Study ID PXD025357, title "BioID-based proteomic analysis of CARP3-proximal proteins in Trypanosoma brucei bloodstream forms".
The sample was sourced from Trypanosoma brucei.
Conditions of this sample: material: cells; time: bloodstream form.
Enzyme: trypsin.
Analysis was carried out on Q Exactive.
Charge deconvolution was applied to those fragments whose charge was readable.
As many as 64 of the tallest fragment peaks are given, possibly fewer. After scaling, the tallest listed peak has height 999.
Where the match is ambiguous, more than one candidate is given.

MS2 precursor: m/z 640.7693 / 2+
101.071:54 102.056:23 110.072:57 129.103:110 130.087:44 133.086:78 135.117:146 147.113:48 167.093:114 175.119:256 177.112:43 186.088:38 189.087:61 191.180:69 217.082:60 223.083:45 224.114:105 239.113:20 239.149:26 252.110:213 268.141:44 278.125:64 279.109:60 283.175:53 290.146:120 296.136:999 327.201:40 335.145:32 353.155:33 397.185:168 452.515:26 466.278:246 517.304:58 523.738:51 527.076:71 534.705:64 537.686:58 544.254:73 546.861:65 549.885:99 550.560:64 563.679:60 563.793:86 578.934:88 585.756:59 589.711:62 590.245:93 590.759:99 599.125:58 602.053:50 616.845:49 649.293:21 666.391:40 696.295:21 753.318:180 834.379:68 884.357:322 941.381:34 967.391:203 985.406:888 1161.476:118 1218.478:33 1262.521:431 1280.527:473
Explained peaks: E immonium at 102.056, H immonium at 110.072, y1 at 175.119, a2 at 268.141, b2-H2O at 278.125, y2 at 290.146, b2 at 296.136, b3 at 397.185, y10^2 at 590.245, y6 at 696.295, y7 at 753.318, y8 at 884.357, y9-H2O at 967.391, y9 at 985.406, y10-H2O at 1161.476, precursor at 1280.527
Proposed sequence: TH[+57.0215]TMGGYGEDR
Probability: 75%